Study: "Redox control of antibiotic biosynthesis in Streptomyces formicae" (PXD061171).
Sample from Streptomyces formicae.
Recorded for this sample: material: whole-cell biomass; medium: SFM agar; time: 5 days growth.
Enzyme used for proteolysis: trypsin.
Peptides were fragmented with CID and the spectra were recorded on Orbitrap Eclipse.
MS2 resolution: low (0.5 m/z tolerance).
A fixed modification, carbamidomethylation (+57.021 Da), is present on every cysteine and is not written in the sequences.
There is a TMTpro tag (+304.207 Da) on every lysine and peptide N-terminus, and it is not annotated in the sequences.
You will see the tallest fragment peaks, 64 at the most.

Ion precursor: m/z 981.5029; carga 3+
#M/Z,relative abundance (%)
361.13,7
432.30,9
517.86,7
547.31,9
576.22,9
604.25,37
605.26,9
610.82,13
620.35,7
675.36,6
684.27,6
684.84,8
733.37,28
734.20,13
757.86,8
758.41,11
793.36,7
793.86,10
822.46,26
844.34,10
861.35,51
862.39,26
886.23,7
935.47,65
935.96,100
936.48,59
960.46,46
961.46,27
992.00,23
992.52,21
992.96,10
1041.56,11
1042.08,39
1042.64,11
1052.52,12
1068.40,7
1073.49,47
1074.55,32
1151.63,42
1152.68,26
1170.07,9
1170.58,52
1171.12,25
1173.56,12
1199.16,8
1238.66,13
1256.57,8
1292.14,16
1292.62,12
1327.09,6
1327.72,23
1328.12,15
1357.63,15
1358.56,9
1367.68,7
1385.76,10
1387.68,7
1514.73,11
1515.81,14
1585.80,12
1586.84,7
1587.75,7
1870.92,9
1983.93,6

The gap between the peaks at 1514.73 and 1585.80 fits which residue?
The difference is 71.07, which corresponds to alanine (A), residue mass 71.04.

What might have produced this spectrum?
{"LADAFTEVSFEAGQVIVQEGDAADR": "90%"}

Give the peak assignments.
y3 (361.13), y4 (432.30), y5 (547.31), y6 (604.25), y7 (733.37), y8 (861.35), y9 (960.46), y10 (1073.49), y13 (1357.63), b4 (675.36), b5 (822.46), b7 (1052.52), b8 (1151.63), b9 (1238.66), b10 (1385.76), b11 (1514.73), b11++ (757.86), b12 (1585.80), b12++ (793.86), b14++ (886.23), b15++ (935.96), b16++ (992.00), b17++ (1041.56), b21++ (1256.57), b22++ (1292.14), b23++ (1327.09), b10-H2O (1367.68), b8++ or a3 (576.22), y22++ or b19++ (1170.07), y6 isotope (605.26), y7 isotope (734.20), y8 isotope (862.39), y9 isotope (961.46), y10 isotope (1074.55), b8 isotope (1152.68), y13 isotope (1358.56), b12 isotope (1586.84)